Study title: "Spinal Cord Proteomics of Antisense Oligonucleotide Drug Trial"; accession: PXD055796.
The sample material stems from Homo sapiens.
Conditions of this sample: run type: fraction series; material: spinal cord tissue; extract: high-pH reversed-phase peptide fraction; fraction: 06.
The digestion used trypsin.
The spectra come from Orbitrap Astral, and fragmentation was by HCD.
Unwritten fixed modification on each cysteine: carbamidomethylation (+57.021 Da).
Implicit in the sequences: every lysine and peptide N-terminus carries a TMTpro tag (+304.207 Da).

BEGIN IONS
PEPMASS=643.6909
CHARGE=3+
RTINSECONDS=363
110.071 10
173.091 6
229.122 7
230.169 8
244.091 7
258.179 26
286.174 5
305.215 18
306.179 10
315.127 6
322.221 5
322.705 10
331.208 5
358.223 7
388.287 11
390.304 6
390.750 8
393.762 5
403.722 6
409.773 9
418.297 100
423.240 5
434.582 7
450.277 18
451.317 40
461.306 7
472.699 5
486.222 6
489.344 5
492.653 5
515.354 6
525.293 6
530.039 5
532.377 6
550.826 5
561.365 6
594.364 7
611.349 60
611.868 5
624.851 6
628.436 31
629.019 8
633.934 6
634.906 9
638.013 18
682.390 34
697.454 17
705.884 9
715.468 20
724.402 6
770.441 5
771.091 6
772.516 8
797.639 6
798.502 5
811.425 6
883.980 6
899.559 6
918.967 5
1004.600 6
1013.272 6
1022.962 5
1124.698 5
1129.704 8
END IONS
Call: LPLSTTSNEACK (confidence 0.99)
Modifications: only the fixed ones | Intensity explained: 55% | Source protein: Tetratricopeptide repeat protein 38 (TTC38, Q5R3I4) | Protein positions: 18-29 | Species: Homo sapiens | Observed mass: 1928.051 Da
Matched peaks: 244.091 NE internal; 305.215 intact tag; 306.179 y2++; 315.127 NEA internal; 390.304 a1; 418.297 b1; 451.317 y1; 515.354 b2; 611.349 y2; 628.436 b3; 638.013 precursor-NH3+++; 682.390 y3; 697.454 b4-H2O; 715.468 b4; 798.502 b5-H2O; 811.425 y4; 899.559 b6-H2O; 1004.600 b7